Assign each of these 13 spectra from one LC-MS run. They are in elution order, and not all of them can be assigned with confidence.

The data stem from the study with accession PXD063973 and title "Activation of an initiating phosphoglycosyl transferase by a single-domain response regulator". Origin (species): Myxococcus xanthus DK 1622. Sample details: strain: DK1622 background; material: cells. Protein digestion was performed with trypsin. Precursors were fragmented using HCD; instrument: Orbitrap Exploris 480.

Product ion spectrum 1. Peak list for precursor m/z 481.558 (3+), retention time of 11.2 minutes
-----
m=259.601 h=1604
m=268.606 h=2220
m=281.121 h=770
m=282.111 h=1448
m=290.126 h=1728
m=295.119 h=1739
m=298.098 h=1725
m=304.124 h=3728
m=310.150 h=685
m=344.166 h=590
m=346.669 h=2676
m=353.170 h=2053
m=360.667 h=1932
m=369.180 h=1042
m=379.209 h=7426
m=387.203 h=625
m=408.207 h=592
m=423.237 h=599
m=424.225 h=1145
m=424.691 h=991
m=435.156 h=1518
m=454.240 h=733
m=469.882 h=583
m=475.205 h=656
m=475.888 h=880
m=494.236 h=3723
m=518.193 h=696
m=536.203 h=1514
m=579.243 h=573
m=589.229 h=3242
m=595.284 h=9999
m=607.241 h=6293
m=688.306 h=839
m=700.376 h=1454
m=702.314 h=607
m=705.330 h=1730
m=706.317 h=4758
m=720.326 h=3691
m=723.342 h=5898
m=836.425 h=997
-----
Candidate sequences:
1. FM[+15.9949]LPEDVESGFR (low)
Precursor neutral mass: 1441.652 Da
Assignments:
  379.21 y3
  595.28 y5
  475.89 precursor-17^3

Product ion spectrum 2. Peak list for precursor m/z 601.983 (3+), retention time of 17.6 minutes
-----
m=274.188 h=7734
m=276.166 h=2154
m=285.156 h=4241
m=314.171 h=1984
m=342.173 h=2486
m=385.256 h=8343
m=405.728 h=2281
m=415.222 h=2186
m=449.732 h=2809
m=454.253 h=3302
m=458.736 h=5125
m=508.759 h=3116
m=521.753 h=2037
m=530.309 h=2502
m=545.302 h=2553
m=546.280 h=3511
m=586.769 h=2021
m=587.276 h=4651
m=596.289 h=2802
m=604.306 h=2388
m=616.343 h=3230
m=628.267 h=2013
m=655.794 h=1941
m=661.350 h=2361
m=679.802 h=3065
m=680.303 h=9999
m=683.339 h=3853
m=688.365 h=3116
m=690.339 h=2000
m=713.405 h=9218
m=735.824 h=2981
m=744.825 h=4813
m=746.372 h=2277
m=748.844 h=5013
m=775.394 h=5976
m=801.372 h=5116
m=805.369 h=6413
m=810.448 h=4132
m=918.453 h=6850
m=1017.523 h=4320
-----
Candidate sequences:
1. ALQHLHESLSTSDPLR (fairly high)
Calculated mass: 1802.9275 Da | Precursor neutral mass: 1802.927 Da
Assignments:
  385.26 y3
  688.37 y6
  775.39 y7
  746.37 y13^2
  415.22 b7^2
  458.74 b8^2
  285.16 y5-18^2
  449.73 b8-18^2

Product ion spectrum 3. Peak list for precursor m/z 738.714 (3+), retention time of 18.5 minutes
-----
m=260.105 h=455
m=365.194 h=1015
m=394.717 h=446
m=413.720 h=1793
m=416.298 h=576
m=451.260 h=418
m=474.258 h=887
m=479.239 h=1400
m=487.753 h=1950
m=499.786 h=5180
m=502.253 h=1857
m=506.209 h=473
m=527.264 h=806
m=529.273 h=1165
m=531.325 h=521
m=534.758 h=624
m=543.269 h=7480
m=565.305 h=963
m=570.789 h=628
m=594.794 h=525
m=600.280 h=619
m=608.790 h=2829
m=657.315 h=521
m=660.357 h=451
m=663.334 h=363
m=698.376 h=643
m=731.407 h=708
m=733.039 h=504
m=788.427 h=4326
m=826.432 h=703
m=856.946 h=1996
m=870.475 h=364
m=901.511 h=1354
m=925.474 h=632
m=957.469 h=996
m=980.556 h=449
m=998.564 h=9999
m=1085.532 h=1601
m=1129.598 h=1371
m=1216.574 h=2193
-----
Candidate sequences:
1. LNHHPVQMQMPIGAEDRLK (high)
Calculated mass: 2213.1198 Da | Precursor neutral mass: 2213.120 Da
Assignments:
  416.30 y3
  531.33 y4
  731.41 y6
  788.43 y7
  394.72 y7^2
  901.51 y8
  451.26 y8^2
  998.56 y9
  499.79 y9^2
  1129.60 y10
  565.31 y10^2
  856.95 y15^2
  925.47 y16^2
  365.19 b3
  502.25 b4
  698.38 b6
  826.43 b7
  413.72 b7^2
  957.47 b8
  479.24 b8^2
  1085.53 b9
  543.27 b9^2
  1216.57 b10
  608.79 b10^2
  657.32 b11^2
  980.56 y9-18
  534.76 b9-17^2
  600.28 b10-17^2
  474.26 a4
  733.04 precursor-17^3
  260.11 internal QM

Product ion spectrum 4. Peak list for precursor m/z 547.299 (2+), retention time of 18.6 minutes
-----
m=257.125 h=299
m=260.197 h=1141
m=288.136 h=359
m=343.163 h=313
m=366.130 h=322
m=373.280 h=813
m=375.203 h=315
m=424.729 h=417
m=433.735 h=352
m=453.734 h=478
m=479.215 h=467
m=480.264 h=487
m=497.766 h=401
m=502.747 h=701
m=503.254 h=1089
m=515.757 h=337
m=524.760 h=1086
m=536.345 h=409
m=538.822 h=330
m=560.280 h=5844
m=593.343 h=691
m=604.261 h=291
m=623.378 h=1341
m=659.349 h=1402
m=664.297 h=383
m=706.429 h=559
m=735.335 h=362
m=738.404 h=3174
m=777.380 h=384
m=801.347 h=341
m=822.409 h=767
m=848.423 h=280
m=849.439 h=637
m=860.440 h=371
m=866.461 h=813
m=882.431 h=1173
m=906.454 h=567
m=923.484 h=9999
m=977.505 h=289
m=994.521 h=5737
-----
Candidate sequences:
1. VAGQDSYLLK (high)
Calculated mass: 1092.5815 Da | Precursor neutral mass: 1092.583 Da
Assignments:
  260.20 y2
  373.28 y3
  536.35 y4
  623.38 y5
  738.40 y6
  866.46 y7
  433.74 y7^2
  923.48 y8
  994.52 y9
  497.77 y9^2
  849.44 y7-17
  424.73 y7-18^2
  906.45 y8-17
  453.73 y8-17^2
  257.13 internal AGQ
  366.13 internal DSY
  479.22 internal DSYL

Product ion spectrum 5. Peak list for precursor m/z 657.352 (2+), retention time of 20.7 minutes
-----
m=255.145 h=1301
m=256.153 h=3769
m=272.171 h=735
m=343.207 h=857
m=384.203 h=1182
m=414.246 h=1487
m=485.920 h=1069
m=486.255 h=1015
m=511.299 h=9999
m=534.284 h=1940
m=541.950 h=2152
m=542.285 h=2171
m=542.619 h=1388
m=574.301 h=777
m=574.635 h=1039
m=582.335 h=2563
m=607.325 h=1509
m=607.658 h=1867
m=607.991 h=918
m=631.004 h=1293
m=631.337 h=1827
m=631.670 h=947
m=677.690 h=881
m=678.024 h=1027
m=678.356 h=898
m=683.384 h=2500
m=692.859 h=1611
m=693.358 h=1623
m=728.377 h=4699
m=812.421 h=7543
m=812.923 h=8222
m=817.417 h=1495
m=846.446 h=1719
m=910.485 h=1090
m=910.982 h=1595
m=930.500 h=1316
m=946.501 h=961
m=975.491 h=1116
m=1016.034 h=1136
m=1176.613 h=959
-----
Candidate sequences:
1. VFHIETALNNR (fairly high)
Calculated mass: 1312.6888 Da | Precursor neutral mass: 1312.689 Da
Assignments:
  817.42 y7
  930.50 y8
  534.28 y9^2
  384.20 b3
Probable co-eluting peptide: RGQGPETTIVHHAAPAPVAASVGVEYTAPAAPR (5+), giving y2 272.17, y3 343.21, y4 414.25, y5 511.30, y6 582.34, y7 683.38, y8 846.45, y9 975.49, b11 1176.61

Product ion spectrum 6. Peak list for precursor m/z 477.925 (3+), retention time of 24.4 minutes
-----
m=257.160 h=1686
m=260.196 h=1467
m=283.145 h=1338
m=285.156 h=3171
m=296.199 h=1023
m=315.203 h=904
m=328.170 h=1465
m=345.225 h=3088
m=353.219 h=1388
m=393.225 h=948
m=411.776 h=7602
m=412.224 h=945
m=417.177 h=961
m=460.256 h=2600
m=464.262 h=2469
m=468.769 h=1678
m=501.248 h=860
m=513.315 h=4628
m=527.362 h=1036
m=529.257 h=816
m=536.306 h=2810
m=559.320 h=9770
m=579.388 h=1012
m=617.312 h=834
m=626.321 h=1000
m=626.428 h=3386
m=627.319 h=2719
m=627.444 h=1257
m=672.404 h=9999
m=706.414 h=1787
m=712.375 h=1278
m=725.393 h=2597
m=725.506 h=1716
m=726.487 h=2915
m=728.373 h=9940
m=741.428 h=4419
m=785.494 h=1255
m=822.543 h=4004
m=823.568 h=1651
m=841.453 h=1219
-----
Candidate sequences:
1. YVHTPQGIFELK (fairly high)
Calculated mass: 1430.7558 Da | Precursor neutral mass: 1430.753 Da
Assignments:
  260.20 y2
  536.31 y4
  706.41 y6
  501.25 b4

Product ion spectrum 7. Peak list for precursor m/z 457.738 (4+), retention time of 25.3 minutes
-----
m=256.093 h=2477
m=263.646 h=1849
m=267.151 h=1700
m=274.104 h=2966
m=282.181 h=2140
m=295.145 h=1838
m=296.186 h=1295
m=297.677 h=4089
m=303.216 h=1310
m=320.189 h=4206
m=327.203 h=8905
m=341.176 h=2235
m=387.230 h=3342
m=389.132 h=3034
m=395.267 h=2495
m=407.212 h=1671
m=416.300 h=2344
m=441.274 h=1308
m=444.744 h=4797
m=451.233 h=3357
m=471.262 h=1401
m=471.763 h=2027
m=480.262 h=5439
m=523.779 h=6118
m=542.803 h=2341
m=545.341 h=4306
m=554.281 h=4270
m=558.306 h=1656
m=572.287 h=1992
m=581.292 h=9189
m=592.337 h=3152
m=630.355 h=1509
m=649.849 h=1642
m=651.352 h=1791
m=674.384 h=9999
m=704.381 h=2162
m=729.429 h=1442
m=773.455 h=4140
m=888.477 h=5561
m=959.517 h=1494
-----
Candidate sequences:
1. MKFFIDSADVEEIRK (high)
Calculated mass: 1826.9237 Da | Precursor neutral mass: 1826.923 Da
Assignments:
  303.22 y2
  416.30 y3
  545.34 y4
  674.38 y5
  773.46 y6
  387.23 y6^2
  888.48 y7
  444.74 y7^2
  959.52 y8
  480.26 y8^2
  523.78 y9^2
  581.29 y10^2
  407.21 b3
  554.28 b4
  471.26 y8-18^2
  572.29 y10-18^2
  256.09 internal DSA-18
  267.15 internal FF-28
  274.10 internal DSA
  295.15 internal FF
  389.13 internal DSAD

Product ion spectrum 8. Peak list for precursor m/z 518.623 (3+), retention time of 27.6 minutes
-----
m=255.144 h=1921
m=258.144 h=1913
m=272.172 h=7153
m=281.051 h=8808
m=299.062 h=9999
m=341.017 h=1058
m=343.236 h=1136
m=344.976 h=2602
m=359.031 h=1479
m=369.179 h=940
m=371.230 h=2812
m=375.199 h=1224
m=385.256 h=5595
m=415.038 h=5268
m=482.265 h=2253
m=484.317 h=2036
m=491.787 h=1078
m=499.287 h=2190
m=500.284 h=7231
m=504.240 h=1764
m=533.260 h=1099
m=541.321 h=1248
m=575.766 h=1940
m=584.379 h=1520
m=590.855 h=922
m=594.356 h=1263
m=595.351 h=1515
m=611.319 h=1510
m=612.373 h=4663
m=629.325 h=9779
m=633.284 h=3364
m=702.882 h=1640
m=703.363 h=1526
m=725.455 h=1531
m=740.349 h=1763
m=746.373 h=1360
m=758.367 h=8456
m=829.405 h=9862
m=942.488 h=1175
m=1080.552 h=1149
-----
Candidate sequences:
1. LLQSGLIAEEDLPR (high)
Calculated mass: 1552.8461 Da | Precursor neutral mass: 1552.847 Da
Assignments:
  272.17 y2
  385.26 y3
  500.28 y4
  629.33 y5
  758.37 y6
  829.41 y7
  942.49 y8
  499.29 b5
  612.37 b6
  725.46 b7
  255.14 y2-17
  611.32 y5-18
  482.27 b5-17
  594.36 b6-18
  595.35 b6-17
  584.38 a6
  258.14 internal SGL
  371.23 internal SGLI

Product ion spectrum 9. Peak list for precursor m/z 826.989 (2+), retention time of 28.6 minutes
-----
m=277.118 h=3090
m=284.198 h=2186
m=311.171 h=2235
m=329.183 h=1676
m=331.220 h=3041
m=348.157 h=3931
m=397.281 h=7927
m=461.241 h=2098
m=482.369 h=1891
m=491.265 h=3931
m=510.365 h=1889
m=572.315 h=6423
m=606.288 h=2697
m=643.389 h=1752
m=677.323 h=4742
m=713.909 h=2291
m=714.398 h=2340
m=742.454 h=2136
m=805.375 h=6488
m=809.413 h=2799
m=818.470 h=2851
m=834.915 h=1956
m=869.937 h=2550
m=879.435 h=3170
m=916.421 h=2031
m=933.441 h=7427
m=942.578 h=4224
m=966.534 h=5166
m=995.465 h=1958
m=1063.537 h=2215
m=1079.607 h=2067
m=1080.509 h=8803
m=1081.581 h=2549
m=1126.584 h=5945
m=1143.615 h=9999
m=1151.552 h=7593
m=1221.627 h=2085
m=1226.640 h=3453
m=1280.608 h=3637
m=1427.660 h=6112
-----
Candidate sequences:
1. IIIGIPSGITEVERR (fairly high)
Calculated mass: 1651.9621 Da | Precursor neutral mass: 1651.963 Da
Assignments:
  331.22 y2
  1143.62 y10
  572.32 y10^2
  713.91 y13^2
  397.28 b4
  510.37 b5
  1126.58 y10-17
  482.37 a5
  818.47 precursor-17^2
  284.20 internal IIG

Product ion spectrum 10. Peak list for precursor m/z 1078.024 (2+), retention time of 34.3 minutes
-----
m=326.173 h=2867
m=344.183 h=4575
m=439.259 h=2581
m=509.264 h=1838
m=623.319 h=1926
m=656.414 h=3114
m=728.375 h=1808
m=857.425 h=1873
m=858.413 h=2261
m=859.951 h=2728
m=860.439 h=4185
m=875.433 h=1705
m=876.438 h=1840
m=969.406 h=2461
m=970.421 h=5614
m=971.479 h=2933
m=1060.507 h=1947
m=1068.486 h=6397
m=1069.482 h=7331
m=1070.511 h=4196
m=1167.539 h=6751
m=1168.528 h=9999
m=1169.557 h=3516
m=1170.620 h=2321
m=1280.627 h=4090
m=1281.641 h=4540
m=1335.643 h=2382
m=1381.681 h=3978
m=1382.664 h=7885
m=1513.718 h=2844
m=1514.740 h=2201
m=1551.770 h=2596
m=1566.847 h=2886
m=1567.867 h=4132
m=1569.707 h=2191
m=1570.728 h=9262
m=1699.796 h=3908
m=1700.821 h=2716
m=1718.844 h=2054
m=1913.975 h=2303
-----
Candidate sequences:
1. ELTLEGMTIVVDC[+57.0215]ANGAAYK (fairly high)
Calculated mass: 2154.0337 Da | Precursor neutral mass: 2154.033 Da
Assignments:
  509.26 y5
  623.32 y6
  969.41 y9
  1068.49 y10
  1167.54 y11
  1280.63 y12
  1381.68 y13
  344.18 b3
  875.43 b8
  326.17 b3-18
  439.26 b4-18
  1514.74 b14-18
  876.44 b8 13C
  1069.48 y10 13C
  1281.64 y12 13C

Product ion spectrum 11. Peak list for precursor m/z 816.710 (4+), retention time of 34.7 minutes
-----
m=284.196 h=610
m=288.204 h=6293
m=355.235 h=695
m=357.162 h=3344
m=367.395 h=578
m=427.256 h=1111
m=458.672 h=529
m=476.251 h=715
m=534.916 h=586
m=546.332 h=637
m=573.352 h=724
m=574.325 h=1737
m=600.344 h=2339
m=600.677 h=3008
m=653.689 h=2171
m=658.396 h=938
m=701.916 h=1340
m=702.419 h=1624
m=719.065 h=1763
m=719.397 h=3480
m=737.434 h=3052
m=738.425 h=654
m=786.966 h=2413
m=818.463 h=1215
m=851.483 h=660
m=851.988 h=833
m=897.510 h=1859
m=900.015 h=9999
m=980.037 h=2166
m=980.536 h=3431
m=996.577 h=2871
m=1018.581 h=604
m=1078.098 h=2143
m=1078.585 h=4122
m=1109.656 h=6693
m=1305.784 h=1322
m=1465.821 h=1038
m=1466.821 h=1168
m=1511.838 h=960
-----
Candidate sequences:
1. VLAALADKDVIPVC[+57.0215]PEVASGLPVPRPPVDLR (fairly high)
Calculated mass: 3262.8112 Da | Precursor neutral mass: 3262.811 Da
Assignments:
  288.20 y2
  573.35 y10^2
  658.40 y12^2
  701.92 y13^2
  737.43 y14^2
  786.97 y15^2
  851.48 y16^2
  900.02 y17^2
  600.34 y17^3
  980.04 y18^2
  653.69 y18^3
  1078.10 y20^2
  719.07 y20^3
  284.20 b3
  355.24 b4
  897.51 b9
  996.58 b10
  1109.66 b11
  1305.78 b13
  1465.82 b14
  546.33 b11-18^2
  357.16 internal PVC[+57.0215]
  600.68 y17^3 13C
  702.42 y13^2 13C
  719.40 y20^3 13C
  851.99 y16^2 13C
  980.54 y18^2 13C
  1466.82 b14 13C

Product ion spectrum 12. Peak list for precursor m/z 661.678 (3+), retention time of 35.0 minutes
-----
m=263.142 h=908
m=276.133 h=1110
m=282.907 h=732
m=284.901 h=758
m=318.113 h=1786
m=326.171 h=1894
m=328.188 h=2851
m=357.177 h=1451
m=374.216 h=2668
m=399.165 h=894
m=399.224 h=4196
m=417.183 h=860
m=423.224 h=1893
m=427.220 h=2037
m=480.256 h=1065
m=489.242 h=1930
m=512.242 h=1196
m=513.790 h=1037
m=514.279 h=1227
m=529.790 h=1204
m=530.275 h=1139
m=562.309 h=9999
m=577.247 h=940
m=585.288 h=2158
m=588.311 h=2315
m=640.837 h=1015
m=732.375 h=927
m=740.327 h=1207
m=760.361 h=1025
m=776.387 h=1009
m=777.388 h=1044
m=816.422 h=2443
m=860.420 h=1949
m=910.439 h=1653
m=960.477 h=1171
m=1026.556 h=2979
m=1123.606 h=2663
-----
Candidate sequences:
1. VQELDFQPPLDIVDGAAR (fairly high)
Calculated mass: 1982.0109 Da | Precursor neutral mass: 1982.012 Da
Assignments:
  374.22 y4
  489.24 y5
  588.31 y6
  816.42 y8
  1026.56 y10
  1123.61 y11
  562.31 y11^2
  357.18 b3
  585.29 b5
  860.42 b7
  276.13 internal FQ
  326.17 internal PLD
  328.19 internal DIV
  423.22 internal PPLD

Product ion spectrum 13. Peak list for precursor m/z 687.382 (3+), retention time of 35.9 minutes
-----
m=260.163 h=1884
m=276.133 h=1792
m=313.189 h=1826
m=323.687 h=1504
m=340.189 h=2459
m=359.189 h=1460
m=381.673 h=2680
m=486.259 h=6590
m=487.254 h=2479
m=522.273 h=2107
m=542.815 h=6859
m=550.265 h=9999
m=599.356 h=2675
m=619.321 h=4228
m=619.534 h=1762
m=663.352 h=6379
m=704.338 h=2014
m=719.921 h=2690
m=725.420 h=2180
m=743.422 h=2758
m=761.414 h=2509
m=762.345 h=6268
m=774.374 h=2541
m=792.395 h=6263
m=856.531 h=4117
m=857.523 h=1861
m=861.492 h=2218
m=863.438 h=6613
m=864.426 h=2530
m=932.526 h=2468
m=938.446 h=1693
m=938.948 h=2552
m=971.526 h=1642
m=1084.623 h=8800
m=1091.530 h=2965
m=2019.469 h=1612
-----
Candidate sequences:
1. LLDKTATLLDLAEIGMSQK (fairly high)
Calculated mass: 2059.1235 Da | Precursor neutral mass: 2059.124 Da
Assignments:
  550.27 y5
  663.35 y6
  792.40 y7
  863.44 y8
  1091.53 y10
  743.42 b7
  1084.62 b10
  542.82 b10^2
  599.36 b11^2
  774.37 y7-18
  725.42 b7-18